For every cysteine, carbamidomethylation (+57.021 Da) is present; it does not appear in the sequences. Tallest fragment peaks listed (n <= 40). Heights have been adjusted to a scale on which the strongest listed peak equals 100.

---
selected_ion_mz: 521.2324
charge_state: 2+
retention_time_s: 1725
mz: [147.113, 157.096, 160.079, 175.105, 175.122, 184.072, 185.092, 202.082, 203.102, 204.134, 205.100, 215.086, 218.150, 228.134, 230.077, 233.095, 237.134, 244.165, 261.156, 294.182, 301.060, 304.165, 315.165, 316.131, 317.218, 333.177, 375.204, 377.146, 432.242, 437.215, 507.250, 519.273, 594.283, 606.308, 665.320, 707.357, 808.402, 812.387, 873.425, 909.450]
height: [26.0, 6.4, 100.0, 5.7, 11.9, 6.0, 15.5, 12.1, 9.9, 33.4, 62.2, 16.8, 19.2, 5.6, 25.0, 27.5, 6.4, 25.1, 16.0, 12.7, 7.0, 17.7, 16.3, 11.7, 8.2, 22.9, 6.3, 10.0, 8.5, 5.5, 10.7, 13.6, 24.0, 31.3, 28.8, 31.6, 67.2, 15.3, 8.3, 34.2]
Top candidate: NDFASGTSSR
Posterior probability: 99%
Modified residues: none; Calculated monoisotopic mass: 1040.4523 Da; Precursor error: -2.0 ppm; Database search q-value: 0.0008; From protein: Glycerol-3-phosphate dehydrogenase, mitochondrial (Gpd2, P35571); Precursor neutral mass: 1040.450 Da; Residues whose order the peaks leave open: N1-D2, G6-S9
Assignments: 175.122 y1, 507.250 y5, 594.283 y6, 665.320 y7, 812.387 y8, 230.077 b2, 377.146 b3, 202.082 a2
Likely interfering peptide: MTTTSSVEGK (2+), giving 147.113 y1, 204.134 y2, 233.095 b2, 333.177 y3, 432.242 y4, 519.273 y5, 606.308 y6, 707.357 y7, 808.402 y8, 909.450 y9

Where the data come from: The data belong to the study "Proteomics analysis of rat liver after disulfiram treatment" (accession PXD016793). The sample was prepared from Rattus norvegicus. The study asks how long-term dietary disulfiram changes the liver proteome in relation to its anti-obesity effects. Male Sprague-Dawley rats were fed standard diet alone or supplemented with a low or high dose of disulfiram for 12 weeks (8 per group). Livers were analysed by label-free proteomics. Experimental condition: strain: Sprague-Dawley; material: liver; treatment: none (standard diet alone); dose: 0 mg/kg body weight; medium: standard diet; time: 12 weeks. Enzymatic digestion was performed using trypsin. Acquisition details: instrument Q Exactive, fragmentation HCD.